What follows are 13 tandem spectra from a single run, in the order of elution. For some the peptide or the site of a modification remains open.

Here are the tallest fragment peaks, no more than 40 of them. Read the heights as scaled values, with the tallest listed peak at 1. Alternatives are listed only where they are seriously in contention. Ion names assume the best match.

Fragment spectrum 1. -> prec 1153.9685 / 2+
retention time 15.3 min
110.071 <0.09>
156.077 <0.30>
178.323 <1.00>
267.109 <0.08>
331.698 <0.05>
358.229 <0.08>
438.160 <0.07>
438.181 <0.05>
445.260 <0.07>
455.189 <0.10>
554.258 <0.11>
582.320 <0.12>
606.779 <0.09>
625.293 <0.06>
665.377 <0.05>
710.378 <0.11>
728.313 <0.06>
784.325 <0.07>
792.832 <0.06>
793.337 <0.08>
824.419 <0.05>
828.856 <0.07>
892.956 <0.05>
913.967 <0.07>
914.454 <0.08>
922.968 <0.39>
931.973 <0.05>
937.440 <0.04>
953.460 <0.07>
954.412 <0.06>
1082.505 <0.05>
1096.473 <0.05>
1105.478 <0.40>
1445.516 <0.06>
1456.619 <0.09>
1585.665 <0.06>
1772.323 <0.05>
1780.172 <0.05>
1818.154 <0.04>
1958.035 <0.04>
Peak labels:
156.077	y1+ +H
358.229	b1+ +[+229.1629]-Q
445.260	b2+ +S
582.320	b3+ +H
710.378	b4+ +Q
824.419	b5+ +N
953.460	b6+ +E
1082.505	b7+ +E
728.313	b10++ +EED
792.832	b11++ +E
267.109	y2-H2O+
455.189	y4-H3PO4+
554.258	y5-H3PO4+
625.293	y6-H3PO4+
784.325	b11-NH3++
110.071	immonium H
793.337	b11++ isotope
Best match: [+229.1629]-QSHQNEEEEDEAVS[+79.9663]TEH
ID confidence: 60%
Alternative assignments: [+229.1629]-QSHQNEEEEDEAVST[+79.9663]EH, 35%
The site of the modification is ambiguous.

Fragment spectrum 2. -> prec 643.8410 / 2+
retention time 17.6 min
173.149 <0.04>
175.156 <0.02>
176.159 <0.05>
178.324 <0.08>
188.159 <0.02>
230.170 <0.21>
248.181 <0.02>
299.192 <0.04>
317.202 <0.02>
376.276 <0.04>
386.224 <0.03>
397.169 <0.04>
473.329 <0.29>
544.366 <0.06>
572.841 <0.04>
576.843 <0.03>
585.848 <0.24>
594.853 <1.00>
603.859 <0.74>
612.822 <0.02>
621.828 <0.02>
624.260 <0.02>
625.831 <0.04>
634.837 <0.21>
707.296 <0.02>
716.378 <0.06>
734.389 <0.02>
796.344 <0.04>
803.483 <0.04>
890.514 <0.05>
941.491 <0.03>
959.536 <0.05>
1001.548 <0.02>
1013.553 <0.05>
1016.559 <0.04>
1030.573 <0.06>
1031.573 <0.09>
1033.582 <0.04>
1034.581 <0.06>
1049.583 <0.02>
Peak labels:
376.276	y1+ +K[+229.1629]
473.329	y2+ +P
544.366	y3+ +A
803.483	y6+ +GTT
890.514	y7+ +S
397.169	b1+ +[+229.1629]-S[+79.9663]
386.224	b2-H3PO4+
624.260	b4-H2O+
716.378	b6-H3PO4+
796.344	b6-H2O+
594.853	p-H3PO4++
634.837	p-H2O++
230.170	intact tag
Best match: [+229.1629]-S[+79.9663]SGTTAPK[+229.1629]
ID confidence: 98%
Alternative assignments: none found

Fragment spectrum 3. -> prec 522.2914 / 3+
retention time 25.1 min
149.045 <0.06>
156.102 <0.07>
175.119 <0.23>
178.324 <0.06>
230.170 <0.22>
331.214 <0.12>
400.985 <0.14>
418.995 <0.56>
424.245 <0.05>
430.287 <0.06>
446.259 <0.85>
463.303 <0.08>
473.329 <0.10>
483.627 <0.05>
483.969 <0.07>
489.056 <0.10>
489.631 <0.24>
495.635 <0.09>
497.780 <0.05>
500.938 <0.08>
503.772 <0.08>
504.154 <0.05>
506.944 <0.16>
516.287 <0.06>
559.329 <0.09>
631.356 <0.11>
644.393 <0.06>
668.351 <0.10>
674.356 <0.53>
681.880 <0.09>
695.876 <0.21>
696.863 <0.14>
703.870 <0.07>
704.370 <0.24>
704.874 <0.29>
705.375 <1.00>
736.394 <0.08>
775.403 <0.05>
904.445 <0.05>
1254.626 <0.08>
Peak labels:
175.119	y1+ +R
331.214	y3++ +K[+229.1629]E
446.259	y5++ +TE
503.772	y6++ +D
430.287	b1+ +[+229.1629]-K[+72.0211]
559.329	b2+ +E
674.356	b3+ +D
775.403	b4+ +T
904.445	b5+ +E
631.356	b6++ +K[+229.1629]
695.876	b7++ +E
644.393	y3-NH3+
516.287	p-H2O+++
230.170	intact tag
Best match: [+229.1629]-K[+72.0211]EDTEK[+229.1629]ER
ID confidence: 75%
Alternative assignments: none found

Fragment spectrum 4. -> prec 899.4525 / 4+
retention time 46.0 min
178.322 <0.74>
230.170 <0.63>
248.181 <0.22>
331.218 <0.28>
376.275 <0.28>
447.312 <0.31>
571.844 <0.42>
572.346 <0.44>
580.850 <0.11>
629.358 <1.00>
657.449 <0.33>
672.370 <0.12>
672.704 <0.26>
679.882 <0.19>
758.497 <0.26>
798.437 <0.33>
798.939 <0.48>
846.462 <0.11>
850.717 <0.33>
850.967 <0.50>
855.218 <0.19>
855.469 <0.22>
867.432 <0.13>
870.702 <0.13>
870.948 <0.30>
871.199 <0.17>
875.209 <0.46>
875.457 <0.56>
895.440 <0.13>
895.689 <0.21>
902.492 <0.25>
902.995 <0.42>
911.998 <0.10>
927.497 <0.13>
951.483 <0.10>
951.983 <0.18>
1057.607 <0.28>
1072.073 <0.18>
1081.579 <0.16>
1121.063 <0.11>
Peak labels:
376.275	y1+ +K[+229.1629]
447.312	y2+ +A
657.449	y4+ +PI
758.497	y5+ +T
1057.607	y8+ +PSD
951.483	y15++
331.218	b1+ +[+229.1629]-T
571.844	b6++
629.358	b7++ +N[+0.9840]
902.492	y15-H3PO4++
798.437	b11-H3PO4++
927.497	int(PEK[+229.1629]LDN[+0.9840])
230.170	intact tag
572.346	b6++ isotope
798.939	b11-H3PO4++ isotope
902.995	y15-H3PO4++ isotope
951.983	y15++ isotope
Best match: [+229.1629]-TPEK[+229.1629]LDN[+0.9840]T[+79.9663]PASPPRS[+79.9663]PTEPSDTPIAK[+229.1629]
ID confidence: 85%
Alternative assignments: none found

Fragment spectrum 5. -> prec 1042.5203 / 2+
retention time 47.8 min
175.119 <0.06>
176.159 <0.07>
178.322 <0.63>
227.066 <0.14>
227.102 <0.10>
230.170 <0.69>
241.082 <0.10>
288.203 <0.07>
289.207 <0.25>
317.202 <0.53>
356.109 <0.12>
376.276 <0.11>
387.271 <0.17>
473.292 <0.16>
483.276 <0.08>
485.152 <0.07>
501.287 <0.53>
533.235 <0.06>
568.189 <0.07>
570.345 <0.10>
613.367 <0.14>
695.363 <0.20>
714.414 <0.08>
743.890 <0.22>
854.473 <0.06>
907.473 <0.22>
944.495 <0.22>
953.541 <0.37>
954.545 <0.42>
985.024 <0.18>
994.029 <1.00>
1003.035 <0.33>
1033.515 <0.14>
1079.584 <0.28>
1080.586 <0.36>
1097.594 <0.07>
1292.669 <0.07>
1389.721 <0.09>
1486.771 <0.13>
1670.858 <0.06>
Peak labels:
387.271	y3+ +IRV
613.367	y5+ +PE
714.414	y6+ +T
953.541	y9+ +PAA
317.202	b1+ +[+229.1629]-S
501.287	b3+ +PS
907.473	b7+
1079.584	y11-H3PO4+
483.276	b3-H2O+
289.207	a1+
473.292	a3+
1033.515	p-H2O++
230.170	intact tag
954.545	y9+ isotope
1080.586	y11-H3PO4+ isotope
Best match: [+229.1629]-SPSPPPDGS[+79.9663]PAATPEIRV
ID confidence: 90%
Alternative assignments: none found

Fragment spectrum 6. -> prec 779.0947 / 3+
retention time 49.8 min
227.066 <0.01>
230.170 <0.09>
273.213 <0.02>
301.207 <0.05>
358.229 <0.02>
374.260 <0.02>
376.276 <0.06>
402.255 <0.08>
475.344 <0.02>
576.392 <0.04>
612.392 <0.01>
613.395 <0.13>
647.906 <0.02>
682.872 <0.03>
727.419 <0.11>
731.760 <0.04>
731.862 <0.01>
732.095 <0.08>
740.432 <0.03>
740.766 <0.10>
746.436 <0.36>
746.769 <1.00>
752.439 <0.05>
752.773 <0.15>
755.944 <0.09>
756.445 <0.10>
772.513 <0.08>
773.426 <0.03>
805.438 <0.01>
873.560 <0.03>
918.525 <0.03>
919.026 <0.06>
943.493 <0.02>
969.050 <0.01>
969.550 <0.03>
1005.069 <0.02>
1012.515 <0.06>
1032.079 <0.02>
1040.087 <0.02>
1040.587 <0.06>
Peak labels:
376.276	y1+ +K[+229.1629]
475.344	y2+ +V
576.392	y3+ +T
772.513	y5+ +PV
873.560	y6+ +T
613.395	y9++ +PVR
301.207	b1+ +[+229.1629]-A
402.255	b2+ +T
612.392	b4+ +PL
727.419	b5+ +N[+0.9840]
731.862	b11++
647.906	y10-H2O++
755.944	y12-H3PO4++
918.525	y15-H3PO4++
969.050	y16-H3PO4++
1012.515	b8-H3PO4+
682.872	b11-H3PO4++
273.213	a1+
374.260	a2+
746.436	p-H3PO4+++
773.426	p-NH3+++
230.170	intact tag
756.445	y12-H3PO4++ isotope
919.026	y15-H3PO4++ isotope
969.550	y16-H3PO4++ isotope
Best match: [+229.1629]-ATPLN[+0.9840]S[+79.9663]ESPVRTPVTVK[+229.1629]
ID confidence: 90%
Alternative assignments: none found

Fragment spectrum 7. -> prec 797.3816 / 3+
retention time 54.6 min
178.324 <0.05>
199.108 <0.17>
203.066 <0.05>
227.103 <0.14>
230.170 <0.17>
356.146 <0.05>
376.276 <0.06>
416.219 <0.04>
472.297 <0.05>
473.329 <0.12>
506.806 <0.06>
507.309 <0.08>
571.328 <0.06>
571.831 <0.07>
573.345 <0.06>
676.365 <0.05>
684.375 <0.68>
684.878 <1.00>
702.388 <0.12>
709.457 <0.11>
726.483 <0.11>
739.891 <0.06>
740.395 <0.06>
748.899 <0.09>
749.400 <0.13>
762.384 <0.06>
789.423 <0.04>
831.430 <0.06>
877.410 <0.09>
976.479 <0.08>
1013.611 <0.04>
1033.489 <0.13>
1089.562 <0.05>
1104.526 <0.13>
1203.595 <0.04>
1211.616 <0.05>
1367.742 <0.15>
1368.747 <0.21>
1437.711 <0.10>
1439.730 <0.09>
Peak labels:
472.297	b2+ +[+229.1629]-EI
573.345	b3+ +T
702.388	b4+ +E
831.430	b5+ +E
1033.489	b7+ +SD
1104.526	b8+ +A
1203.595	b9+ +V
203.066	y2-H3PO4+
762.384	y5-H3PO4+
877.410	y6-H3PO4+
976.479	y7-H3PO4+
1089.562	y8-H3PO4+
684.375	b4-H2O+
230.170	intact tag
Best match: [+229.1629]-EITEESDAVLVDK[+229.1629]SDS[+79.9663]D
ID confidence: 85%
Alternative assignments: [+229.1629]-EITEESDAVLVDK[+229.1629]S[+79.9663]DSD, 15%
The site of the modification is ambiguous.

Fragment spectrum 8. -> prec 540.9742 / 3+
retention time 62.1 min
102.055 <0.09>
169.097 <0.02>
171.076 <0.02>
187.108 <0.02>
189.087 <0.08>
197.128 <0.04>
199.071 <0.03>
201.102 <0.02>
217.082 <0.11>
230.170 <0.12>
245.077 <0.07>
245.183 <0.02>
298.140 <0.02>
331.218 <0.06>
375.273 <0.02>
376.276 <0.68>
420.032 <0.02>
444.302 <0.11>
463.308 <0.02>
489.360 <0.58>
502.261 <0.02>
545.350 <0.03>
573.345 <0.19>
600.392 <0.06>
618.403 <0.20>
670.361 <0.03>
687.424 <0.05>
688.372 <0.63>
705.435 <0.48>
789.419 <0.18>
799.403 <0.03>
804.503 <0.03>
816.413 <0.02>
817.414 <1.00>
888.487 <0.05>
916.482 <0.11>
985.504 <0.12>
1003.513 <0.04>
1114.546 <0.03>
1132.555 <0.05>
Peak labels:
376.276	y1+ +K[+229.1629]
489.360	y2+ +L
245.183	y2++
618.403	y3+ +E
705.435	y4+ +S
804.503	y5+ +V
331.218	b1+ +[+229.1629]-T
444.302	b2+ +L
573.345	b3+ +E
688.372	b4+ +D
817.414	b5+ +Q[+0.9840]
916.482	b6+ +V
1003.513	b7+ +S
1132.555	b8+ +E
600.392	y3-H2O+
687.424	y4-H2O+
670.361	b4-H2O+
799.403	b5-H2O+
985.504	b7-H2O+
1114.546	b8-H2O+
545.350	a3+
789.419	a5+
888.487	a6+
169.097	int(VS-H2O)
187.108	int(VS)
189.087	int(SE-CO)
199.071	int(SE-H2O)
217.082	int(SE)
245.077	int(ED)
102.055	immonium E
230.170	intact tag
Best match: [+229.1629]-TLEDQ[+0.9840]VSELK[+229.1629]
ID confidence: 99%
Alternative assignments: none found

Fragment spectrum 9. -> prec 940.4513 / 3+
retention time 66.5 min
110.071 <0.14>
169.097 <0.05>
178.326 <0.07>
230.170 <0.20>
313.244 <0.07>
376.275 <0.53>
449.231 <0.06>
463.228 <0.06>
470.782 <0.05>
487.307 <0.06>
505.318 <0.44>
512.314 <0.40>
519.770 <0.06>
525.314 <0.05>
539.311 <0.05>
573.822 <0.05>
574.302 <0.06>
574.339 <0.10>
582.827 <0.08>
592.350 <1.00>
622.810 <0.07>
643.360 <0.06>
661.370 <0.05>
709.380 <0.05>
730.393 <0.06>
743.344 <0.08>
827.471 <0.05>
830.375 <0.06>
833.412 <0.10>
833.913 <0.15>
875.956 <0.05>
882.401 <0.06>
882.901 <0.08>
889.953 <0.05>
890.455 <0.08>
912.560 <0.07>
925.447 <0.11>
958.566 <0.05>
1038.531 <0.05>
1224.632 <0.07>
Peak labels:
376.275	y1+ +K[+229.1629]
505.318	y2+ +E
592.350	y3+ +S
925.447	b6+
463.228	b6++
1038.531	b7+ +L
519.770	b7++
882.401	b14++
487.307	y2-H2O+
574.339	y3-H2O+
512.314	b3-H3PO4+
827.471	b6-H3PO4+
470.782	b7-H3PO4++
539.311	b8-H3PO4++
582.827	b9-H3PO4++
622.810	b9-H2O++
833.412	b14-H3PO4++
889.953	b15-H3PO4++
169.097	int(PA)
110.071	immonium H
230.170	intact tag
833.913	b14-H3PO4++ isotope
882.901	b14++ isotope
890.455	b15-H3PO4++ isotope
Best match: [+229.1629]-RGS[+79.9663]PAFLHSPSC[+45.9877]PAIISC[+45.9877]SEK[+229.1629] selected as M+2
ID confidence: 85%
Alternative assignments: none found

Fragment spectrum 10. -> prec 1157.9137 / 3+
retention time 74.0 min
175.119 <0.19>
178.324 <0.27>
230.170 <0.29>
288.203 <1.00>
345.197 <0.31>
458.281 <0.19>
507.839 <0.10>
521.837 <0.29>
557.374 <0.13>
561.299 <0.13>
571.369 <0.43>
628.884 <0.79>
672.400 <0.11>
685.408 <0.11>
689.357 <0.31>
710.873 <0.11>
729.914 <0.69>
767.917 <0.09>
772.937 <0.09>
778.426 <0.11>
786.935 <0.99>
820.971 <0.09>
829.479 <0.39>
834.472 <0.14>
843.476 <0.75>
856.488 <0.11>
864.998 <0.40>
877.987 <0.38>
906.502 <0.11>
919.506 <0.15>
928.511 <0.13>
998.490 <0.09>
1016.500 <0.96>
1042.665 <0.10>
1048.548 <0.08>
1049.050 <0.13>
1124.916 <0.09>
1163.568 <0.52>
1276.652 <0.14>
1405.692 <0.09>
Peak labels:
175.119	y1+ +R
288.203	y2+ +L
561.299	y5+ +GTD
689.357	y7+ +GA
1016.500	y10+ +PTE
1163.568	y11+ +F
1276.652	y12+ +I
1405.692	y13+ +E
345.197	b1+ +[+229.1629]-D
458.281	b2+ +L
571.369	b3+ +L
685.408	b4+ +N
1042.665	b5+ +K[+229.1629]
521.837	b5++
628.884	b7++ +VD
672.400	b8++ +S
729.914	b9++ +D
786.935	b10++ +N
843.476	b11++ +L
998.490	y10-H2O+
778.426	b10-NH3++
834.472	b11-H2O++
230.170	intact tag
Best match: [+229.1629]-DLLNK[+229.1629]VDSDNLC[+45.9877]TEEIFPTEGAGTDLR selected as M+2
ID confidence: 99%
Alternative assignments: none found

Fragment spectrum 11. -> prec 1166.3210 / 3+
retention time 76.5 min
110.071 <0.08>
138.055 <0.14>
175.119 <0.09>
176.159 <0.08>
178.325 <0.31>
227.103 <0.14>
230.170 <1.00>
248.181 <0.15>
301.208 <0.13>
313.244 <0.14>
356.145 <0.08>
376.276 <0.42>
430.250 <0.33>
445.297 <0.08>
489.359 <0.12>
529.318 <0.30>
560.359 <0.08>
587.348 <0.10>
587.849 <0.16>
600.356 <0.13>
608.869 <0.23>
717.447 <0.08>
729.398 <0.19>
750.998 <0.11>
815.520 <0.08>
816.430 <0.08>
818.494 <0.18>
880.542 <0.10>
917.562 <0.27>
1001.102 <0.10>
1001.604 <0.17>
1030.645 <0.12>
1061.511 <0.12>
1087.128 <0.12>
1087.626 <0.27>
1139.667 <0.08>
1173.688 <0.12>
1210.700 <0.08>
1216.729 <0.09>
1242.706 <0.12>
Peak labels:
376.276	y1+ +K[+229.1629]
489.359	y2+ +L
717.447	y4+ +NN
818.494	y5+ +T
917.562	y6+ +V
1030.645	y7+ +I
750.998	y9++ +LK[+229.1629]
815.520	y10++ +E
1001.102	y13++ +LEE
1087.128	y15++ +GD
301.208	b1+ +[+229.1629]-A
430.250	b2+ +E
529.318	b3+ +V
600.356	b4+ +A
729.398	b5+ +E
816.430	b6+ +S
1173.688	b7+ +K[+229.1629]
587.348	b7++
445.297	int(SK[+229.1629])
230.170	intact tag
587.849	b7++ isotope
1001.604	y13++ isotope
1087.626	y15++ isotope
Best match: [+229.1629]-AEVAESK[+229.1629]C[+45.9877]GDLEEELK[+229.1629]IVTNNLK[+229.1629] selected as M+2
ID confidence: 99%
Alternative assignments: none found

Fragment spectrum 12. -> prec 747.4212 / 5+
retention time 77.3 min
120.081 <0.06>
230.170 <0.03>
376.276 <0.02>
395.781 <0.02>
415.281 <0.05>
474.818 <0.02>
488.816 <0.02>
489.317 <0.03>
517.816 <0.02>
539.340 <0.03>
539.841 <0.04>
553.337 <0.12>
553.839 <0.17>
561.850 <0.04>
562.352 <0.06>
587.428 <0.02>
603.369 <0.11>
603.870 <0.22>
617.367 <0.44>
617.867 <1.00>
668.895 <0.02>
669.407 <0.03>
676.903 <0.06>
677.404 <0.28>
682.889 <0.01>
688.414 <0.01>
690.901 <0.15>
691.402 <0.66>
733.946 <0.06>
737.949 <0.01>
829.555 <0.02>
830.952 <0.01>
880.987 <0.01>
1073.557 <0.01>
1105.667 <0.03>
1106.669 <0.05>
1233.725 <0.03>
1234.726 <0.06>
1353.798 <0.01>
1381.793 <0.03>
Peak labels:
376.276	y1+ +K[+229.1629]
395.781	y3++ +GK[+229.1629]
517.816	y5++ +EN[+0.9840]
688.414	y8++ +ELV
737.949	y9++ +V
830.952	b11++
1073.557	b16++
120.081	immonium F
230.170	intact tag
Best match: [+229.1629]-NGFEPASLK[+229.1629]EEVGEEAIVELVEN[+0.9840]GK[+229.1629]K[+229.1629]
ID confidence: 85%
Alternative assignments: none found

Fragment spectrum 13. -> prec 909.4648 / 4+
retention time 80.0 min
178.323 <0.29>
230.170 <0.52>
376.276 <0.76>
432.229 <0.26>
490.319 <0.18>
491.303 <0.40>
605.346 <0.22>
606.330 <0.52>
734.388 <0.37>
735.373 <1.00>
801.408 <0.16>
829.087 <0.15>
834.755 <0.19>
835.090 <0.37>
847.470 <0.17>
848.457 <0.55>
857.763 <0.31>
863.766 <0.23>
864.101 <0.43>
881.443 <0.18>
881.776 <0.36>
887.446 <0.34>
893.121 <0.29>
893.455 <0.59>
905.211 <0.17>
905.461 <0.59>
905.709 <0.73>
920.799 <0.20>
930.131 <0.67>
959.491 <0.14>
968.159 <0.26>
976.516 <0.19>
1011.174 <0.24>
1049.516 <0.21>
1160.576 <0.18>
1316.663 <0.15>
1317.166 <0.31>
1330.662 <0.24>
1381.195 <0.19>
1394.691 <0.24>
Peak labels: none made
Best match: unassigned

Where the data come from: Species: Mus musculus. Conditions of this sample: strain: C57BL/6J; material: quadriceps muscle; extract: TiO2 phosphopeptide enrichment (acetyl-lysine flow-through); sex: male; mixed groups: young, aged, aged + Corylin, pooled reference. Digestion was done with trypsin. Data were collected on Orbitrap Fusion Lumos.